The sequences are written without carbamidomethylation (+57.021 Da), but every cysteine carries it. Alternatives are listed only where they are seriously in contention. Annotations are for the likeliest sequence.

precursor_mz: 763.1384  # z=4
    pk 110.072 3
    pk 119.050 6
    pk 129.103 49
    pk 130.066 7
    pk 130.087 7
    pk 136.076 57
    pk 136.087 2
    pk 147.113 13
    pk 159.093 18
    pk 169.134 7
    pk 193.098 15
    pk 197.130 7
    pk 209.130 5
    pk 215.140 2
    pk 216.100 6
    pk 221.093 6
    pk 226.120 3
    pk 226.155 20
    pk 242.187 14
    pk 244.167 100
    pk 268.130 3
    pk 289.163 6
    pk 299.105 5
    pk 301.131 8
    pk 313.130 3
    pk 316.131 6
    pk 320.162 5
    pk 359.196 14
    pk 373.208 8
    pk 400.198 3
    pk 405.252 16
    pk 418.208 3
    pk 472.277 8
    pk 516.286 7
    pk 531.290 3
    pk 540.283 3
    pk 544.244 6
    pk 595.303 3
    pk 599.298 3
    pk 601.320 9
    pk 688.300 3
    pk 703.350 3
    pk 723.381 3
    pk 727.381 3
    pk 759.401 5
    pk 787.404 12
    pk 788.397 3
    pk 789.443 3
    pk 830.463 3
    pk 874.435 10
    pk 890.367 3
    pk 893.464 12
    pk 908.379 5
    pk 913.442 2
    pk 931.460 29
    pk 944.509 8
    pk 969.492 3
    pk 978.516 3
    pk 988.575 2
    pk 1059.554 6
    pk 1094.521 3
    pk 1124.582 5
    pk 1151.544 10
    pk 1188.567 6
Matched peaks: 147.113 is y1, 244.167 is y2, 359.196 is y3, 472.277 is y4, 601.320 is y5, 787.404 is y6, 874.435 is y7, 931.460 is y8, 1094.521 is y9, 1151.544 is y10, 242.187 is b2, 405.252 is b3, 1059.554 is b9, 893.464 is b17^2+, 978.516 is b19^2+, 129.103 is y1-H2O, 130.087 is y1-NH3, 226.155 is y2-H2O, 913.442 is y8-H2O, 169.134 is int. PV-CO, 193.098 is int. GY-CO, 197.130 is int. PV, 216.100 is int. SQ, 221.093 is int. GY, 316.131 is int. WE, 540.283 is int. PVSQQ, 544.244 is int. WEID, 136.076 is Y immonium, 159.093 is W immonium
Call: LKYPVSQQN(deam)KNAPSTAGLGYGSWEIDPK
Match probability: 0.60
Close rivals: LKYPVSQ(deam)QNKNAPSTAGLGYGSWEIDPK (confidence 0.15); LKYPVSQQ(deam)NKNAPSTAGLGYGSWEIDPK (confidence 0.15); LKYPVSQQNKN(deam)APSTAGLGYGSWEIDPK (confidence 0.10)
Protein match: Tyrosine-protein kinase BTK (BTK, Q06187)
Protein positions: 373-400

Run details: Sample from Homo sapiens. Peptides were generated by digestion with trypsin. Acquired with HCD fragmentation.